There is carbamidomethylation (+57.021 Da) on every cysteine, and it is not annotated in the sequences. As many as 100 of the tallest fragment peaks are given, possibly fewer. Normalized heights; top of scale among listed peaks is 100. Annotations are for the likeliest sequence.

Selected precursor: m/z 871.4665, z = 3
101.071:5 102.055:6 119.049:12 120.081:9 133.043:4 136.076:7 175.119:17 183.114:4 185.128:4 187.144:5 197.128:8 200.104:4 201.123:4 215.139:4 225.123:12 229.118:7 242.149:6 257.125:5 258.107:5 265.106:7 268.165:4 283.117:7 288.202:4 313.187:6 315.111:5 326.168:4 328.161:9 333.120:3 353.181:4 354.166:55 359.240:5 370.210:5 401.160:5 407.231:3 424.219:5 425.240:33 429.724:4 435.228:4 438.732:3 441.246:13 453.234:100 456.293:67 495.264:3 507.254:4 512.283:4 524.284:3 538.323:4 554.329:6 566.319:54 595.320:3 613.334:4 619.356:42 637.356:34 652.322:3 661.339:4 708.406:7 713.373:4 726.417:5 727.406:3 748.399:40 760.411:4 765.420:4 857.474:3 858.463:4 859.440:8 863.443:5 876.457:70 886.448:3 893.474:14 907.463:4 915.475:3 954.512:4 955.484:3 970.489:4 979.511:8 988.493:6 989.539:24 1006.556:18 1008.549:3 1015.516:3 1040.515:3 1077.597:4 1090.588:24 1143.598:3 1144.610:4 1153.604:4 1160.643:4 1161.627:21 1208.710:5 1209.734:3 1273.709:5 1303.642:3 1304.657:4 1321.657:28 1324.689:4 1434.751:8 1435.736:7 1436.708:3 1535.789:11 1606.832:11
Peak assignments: 175.119 -> y1 +R, 288.202 -> y2 +I, 359.240 -> y3 +A, 456.293 -> y4 +P, 619.356 -> y5 +Y, 748.399 -> y6 +E, 876.457 -> y7 +Q, 438.732 -> y7(2+), 989.539 -> y8 +L, 1090.588 -> y9 +T, 1161.627 -> y10 +A, 1321.657 -> y11 +C, 661.339 -> y11(2+), 1434.751 -> y12 +L, 1535.789 -> y13 +T, 1606.832 -> y14 +A, 225.123 -> b2 +[-17.0265]-QL, 354.166 -> b3 +E, 453.234 -> b4 +V, 566.319 -> b5 +L, 637.356 -> b6 +A, 765.420 -> b7 +Q, 893.474 -> b8 +Q, 1006.556 -> b9 +I, 1077.597 -> b10 +A, 429.724 -> y7-H2O(2+), 1144.610 -> y10-NH3, 1303.642 -> y11-H2O, 652.322 -> y11-H2O(2+), 915.475 -> y16-H2O(2+), 979.511 -> y17-H2O(2+), 1015.516 -> y18-NH3(2+), 435.228 -> b4-H2O, 1273.709 -> b12-H2O, 197.128 -> a2, 326.168 -> a3, 425.240 -> a4, 538.323 -> a5, 185.128 -> int LA, 187.144 -> int TL-CO, 200.104 -> int AQ, 201.123 -> int EV-CO, 215.139 -> int TL, 229.118 -> int EV, 242.149 -> int QI, 257.125 -> int QQ, 258.107 -> int QE, 313.187 -> int LAQ, 315.111 -> int CAT-H2O, 328.161 -> int AQQ, 333.120 -> int CAT, 370.210 -> int QQI, 441.246 -> int LAQQ, 101.071 -> Q immonium, 102.055 -> E immonium, 133.043 -> C(cam) immonium, 136.076 -> Y immonium
Plausible peptides:
* [-17.0265]-QLEVLAQQIATLCATLQEYPAIR - 0.99
Modifications: cyclisation to pyroglutamate on the N-terminus; Calculated mass: 2611.3680 Da; Precursor error: +3.7 ppm; Source protein: Syntaxin-binding protein 2 (STXBP2, Q15833); Protein positions: 168-190; Precursor neutral mass: 2611.378 Da; Residues the ladder does not order: Q1-L2

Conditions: Sample origin: Homo sapiens. Enzymatic digestion was performed using trypsin. The method of fragmentation was HCD.